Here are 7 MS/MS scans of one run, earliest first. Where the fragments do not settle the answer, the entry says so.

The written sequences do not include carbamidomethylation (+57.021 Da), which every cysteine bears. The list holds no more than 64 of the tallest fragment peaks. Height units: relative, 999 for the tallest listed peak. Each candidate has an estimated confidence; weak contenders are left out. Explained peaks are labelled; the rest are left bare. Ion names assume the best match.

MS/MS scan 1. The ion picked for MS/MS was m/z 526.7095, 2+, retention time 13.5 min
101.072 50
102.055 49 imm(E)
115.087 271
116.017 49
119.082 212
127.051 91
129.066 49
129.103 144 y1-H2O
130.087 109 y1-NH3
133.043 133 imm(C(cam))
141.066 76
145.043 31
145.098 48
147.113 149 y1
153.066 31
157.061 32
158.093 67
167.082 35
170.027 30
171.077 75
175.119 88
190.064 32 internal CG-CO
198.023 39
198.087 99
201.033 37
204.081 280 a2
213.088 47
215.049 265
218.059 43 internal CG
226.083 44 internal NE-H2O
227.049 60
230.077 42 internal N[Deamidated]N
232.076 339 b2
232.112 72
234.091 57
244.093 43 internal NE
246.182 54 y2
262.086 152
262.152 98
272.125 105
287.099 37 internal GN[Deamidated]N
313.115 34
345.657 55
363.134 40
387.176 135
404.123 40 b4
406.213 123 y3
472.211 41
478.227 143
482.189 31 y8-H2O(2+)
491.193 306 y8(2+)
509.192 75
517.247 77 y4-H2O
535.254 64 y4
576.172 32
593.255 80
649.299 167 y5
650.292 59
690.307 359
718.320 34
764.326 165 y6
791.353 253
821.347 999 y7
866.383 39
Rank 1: ACGN[Deamidated]NECVK
ID confidence: 95%
Elemental formula: C39H65N13O17S2

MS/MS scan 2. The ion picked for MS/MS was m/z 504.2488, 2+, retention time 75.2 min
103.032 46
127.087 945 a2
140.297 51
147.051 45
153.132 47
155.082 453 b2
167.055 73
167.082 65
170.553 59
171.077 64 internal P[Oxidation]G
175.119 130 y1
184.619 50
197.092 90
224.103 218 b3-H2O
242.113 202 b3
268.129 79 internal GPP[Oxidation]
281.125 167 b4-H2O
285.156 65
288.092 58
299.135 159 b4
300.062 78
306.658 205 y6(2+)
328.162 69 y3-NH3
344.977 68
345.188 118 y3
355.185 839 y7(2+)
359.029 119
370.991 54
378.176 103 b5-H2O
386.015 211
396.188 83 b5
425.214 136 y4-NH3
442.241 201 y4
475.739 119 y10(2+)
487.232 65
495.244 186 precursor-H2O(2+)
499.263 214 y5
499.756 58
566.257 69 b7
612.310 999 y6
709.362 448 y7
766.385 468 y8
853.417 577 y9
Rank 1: GPSGPP[Oxidation]GPP[Oxidation]GR
ID confidence: 75%

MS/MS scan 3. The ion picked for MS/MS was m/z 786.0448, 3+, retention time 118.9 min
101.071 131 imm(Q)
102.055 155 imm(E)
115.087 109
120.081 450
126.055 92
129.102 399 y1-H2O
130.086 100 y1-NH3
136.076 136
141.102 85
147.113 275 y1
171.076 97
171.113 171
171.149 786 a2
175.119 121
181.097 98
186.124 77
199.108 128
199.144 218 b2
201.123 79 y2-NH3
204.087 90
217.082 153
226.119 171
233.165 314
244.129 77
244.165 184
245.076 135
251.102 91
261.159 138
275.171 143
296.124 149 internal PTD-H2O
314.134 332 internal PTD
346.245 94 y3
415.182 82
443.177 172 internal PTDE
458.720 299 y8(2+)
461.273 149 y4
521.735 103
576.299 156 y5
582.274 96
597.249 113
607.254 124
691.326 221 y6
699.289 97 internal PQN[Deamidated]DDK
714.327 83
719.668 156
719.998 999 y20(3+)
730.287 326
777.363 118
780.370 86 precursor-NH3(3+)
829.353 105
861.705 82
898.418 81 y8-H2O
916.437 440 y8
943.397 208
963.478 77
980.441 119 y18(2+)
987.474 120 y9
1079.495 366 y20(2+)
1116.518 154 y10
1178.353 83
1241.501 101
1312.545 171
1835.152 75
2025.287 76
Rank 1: VVPTDEATDVNVEAPQN[Deamidated]DDKAK
ID confidence: 90%
Elemental formula: C98H158N26O41

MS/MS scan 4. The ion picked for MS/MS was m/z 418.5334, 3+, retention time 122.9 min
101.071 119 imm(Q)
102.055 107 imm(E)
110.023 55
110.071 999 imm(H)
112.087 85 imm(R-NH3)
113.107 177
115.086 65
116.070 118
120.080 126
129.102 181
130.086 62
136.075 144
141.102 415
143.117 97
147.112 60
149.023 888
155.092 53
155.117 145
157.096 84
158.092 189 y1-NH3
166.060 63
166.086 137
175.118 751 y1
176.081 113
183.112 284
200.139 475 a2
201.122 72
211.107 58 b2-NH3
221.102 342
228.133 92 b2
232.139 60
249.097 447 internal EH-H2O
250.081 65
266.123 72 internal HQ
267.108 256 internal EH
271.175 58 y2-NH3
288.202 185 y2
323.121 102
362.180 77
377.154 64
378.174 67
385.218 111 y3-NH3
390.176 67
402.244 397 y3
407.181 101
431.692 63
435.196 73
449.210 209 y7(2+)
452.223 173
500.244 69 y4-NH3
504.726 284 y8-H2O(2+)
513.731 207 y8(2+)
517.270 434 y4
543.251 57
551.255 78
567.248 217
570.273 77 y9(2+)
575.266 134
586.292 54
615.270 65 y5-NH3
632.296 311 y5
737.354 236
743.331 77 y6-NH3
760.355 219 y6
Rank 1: NLEHQN[Deamidated]DNLR
ID confidence: 99%
Elemental formula: C50H80N18O20

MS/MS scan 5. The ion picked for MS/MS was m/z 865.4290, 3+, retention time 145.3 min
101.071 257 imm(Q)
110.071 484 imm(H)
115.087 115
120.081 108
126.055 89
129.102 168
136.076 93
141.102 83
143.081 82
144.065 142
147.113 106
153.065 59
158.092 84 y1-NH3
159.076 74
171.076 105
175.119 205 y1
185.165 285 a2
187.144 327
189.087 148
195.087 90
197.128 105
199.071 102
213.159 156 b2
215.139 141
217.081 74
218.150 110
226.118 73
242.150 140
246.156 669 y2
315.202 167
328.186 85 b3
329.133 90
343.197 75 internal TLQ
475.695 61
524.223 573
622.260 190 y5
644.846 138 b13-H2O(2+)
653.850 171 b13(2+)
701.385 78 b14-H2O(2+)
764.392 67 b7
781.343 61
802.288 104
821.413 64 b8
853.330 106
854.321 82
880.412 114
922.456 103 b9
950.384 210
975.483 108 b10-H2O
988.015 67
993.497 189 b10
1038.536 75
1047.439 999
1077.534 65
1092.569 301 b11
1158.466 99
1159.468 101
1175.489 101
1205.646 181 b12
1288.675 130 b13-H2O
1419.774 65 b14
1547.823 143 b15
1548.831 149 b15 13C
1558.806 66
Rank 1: IVDLDAHGTAVITLQPPNN[Deamidated]CTDAR picked at isotope +2
ID confidence: 55%
Next best: IVDLDAHGTAVITLQ[Deamidated]PPNNCTDAR picked at isotope +2, 20%; IVDLDAHGTAVITLQPPN[Deamidated]NCTDAR picked at isotope +2, 15%

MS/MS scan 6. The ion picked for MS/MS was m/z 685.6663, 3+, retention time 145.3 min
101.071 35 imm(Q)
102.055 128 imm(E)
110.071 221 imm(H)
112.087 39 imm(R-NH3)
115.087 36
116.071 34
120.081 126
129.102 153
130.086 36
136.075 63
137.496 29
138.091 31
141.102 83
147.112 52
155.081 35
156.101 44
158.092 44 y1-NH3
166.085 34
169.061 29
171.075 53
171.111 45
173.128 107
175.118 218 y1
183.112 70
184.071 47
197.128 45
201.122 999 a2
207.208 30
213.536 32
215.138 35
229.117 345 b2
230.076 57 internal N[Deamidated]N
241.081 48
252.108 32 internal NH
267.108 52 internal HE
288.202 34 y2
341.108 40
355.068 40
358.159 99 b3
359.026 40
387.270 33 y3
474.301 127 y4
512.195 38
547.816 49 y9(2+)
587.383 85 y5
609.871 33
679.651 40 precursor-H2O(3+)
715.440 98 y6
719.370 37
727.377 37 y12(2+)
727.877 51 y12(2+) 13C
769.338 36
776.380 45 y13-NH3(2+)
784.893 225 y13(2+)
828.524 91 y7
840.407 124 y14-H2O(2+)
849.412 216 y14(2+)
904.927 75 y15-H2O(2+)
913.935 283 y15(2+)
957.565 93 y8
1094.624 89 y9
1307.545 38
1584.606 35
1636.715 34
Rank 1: DLEEN[Deamidated]NMNHELQISVLR
ID confidence: 45%
Next best: DLEENNMN[Deamidated]HELQISVLR, 30%; DLEENN[Deamidated]MNHELQISVLR, 25%

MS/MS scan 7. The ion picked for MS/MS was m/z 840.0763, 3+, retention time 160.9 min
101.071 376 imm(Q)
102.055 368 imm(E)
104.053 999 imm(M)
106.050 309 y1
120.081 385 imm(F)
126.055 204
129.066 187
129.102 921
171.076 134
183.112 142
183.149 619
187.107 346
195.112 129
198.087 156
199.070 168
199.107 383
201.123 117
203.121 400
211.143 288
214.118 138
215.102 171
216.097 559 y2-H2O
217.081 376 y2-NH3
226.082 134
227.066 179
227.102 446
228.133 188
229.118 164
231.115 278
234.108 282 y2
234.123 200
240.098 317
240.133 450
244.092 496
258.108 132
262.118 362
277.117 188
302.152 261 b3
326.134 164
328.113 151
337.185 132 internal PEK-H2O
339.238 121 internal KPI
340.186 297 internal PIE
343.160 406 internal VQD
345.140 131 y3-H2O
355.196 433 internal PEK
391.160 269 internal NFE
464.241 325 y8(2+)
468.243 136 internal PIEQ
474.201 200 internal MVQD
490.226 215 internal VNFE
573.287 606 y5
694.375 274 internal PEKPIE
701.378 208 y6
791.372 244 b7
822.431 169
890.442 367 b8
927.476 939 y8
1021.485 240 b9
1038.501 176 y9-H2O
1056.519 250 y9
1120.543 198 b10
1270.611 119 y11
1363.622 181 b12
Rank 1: LGMVNFEVMVQDVEPEKPIEQS
ID confidence: 99%
Elemental formula: C110H176N26O37S2

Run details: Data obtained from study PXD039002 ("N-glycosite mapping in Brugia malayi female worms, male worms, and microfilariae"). The sample was obtained from Brugia malayi. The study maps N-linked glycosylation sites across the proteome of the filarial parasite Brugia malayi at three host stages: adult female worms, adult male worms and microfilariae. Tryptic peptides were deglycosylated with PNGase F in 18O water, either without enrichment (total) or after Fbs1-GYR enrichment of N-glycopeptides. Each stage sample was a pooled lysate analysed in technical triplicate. Sample conditions: material: whole worms; time: adult male; treatment: PNGase F deglycosylation in 18O water; extract: total tryptic peptides (no enrichment). Proteins were cut into peptides with trypsin. The mass spectrometer used for acquisition was Q Exactive.